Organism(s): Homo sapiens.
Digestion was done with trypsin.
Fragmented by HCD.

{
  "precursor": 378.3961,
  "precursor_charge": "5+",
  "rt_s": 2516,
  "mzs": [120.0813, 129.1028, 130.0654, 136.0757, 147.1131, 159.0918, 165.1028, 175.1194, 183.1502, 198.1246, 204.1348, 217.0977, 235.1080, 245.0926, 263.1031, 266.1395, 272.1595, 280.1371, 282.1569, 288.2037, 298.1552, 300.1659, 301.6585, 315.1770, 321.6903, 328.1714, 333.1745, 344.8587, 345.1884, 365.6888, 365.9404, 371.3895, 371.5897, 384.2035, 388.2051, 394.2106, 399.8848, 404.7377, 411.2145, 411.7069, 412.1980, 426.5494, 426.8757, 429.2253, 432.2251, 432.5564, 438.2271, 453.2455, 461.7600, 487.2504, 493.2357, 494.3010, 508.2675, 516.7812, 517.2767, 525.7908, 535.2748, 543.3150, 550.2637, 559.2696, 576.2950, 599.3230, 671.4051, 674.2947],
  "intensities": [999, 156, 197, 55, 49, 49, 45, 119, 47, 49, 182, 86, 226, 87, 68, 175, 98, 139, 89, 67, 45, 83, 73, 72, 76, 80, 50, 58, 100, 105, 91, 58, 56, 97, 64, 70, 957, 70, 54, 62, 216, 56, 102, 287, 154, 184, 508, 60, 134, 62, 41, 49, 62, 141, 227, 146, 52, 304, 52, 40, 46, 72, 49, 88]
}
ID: KWNFDFQNHKPLEGK
Probability correct: 99%
PTMs: none | Chemical formula: C88H126N24O23 | Monoisotopic mass: 1886.9428 Da
Annotated peaks: 120.0813 (immonium F) | 129.1028 (y1-H2O) | 147.1131 (y1) | 159.0918 (immonium W) | 204.1348 (y2) | 235.1080 (int(FD-CO)) | 263.1031 (int(FD)) | 272.1595 (y5²⁺) | 280.1371 (b4-NH3²⁺) | 298.1552 (b2-NH3) | 333.1745 (y3) | 399.8848 (y10³⁺) | 404.7377 (y7²⁺) | 411.2145 (b3-H2O) | 412.1980 (b3-NH3) | 429.2253 (b3) | 438.2271 (y11³⁺) | 453.2455 (y8-NH3²⁺) | 461.7600 (y8²⁺) | 487.2504 (y12³⁺) | 508.2675 (int(QNHK)) | 516.7812 (y9-H2O²⁺) | 517.2767 (y9-NH3²⁺) | 525.7908 (y9²⁺) | 543.3150 (y5) | 559.2696 (b4-NH3) | 576.2950 (b4) | 599.3230 (y10²⁺) | 671.4051 (y6) | 674.2947 (b5-NH3)